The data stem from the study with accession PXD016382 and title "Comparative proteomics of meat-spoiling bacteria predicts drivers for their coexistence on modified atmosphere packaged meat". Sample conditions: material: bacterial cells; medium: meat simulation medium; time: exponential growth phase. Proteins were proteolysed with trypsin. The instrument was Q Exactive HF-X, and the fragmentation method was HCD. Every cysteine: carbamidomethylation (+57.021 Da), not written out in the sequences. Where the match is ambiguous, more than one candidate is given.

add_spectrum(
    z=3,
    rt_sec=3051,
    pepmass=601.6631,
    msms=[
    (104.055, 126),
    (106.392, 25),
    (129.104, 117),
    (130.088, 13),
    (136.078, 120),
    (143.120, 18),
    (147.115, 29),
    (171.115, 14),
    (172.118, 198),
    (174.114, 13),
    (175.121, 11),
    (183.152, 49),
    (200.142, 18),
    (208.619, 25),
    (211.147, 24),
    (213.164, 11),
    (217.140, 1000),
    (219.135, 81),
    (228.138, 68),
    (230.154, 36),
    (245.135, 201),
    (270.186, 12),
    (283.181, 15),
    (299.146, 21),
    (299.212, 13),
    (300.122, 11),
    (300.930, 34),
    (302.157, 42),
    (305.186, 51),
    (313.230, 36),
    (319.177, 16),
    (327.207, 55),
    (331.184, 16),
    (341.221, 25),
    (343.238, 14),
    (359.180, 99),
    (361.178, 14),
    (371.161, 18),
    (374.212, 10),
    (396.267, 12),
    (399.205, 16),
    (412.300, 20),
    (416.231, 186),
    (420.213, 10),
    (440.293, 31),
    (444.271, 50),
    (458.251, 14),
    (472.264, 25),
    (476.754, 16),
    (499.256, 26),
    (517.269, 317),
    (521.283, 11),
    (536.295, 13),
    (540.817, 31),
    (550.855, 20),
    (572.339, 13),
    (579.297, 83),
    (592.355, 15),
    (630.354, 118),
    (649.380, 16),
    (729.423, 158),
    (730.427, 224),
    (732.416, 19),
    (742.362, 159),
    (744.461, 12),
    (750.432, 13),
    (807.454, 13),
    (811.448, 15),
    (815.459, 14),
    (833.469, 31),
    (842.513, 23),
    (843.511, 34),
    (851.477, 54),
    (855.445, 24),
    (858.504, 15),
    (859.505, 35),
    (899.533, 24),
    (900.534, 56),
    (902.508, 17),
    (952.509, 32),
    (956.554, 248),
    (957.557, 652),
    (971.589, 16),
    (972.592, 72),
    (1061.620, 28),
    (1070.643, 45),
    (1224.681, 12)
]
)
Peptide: KPFYLTTPIYYPSGR
Chance of being right: 90%
Mods: none; Chemical formula: C88H127N19O22; Calculated mass: 1801.9403 Da; Mass error: +15.0 ppm; Backbone bonds with an ion: 10 of 14; Order taken from the database: K1-Y4, S13-G14
What each peak is: [(136.078, "imm Y"), (175.121, "y1"), (208.619, "y4++"), (319.177, "y3"), (399.205, "y4-NH3"), (416.231, "y4"), (476.754, "y8++"), (536.295, "b4"), (579.297, "y5"), (649.380, "b5"), (732.416, "b6-H2O"), (742.362, "y6"), (750.432, "b6"), (833.469, "b7-H2O"), (851.477, "b7"), (855.445, "y7"), (952.509, "y8"), (1061.620, "b9"), (1224.681, "b10")]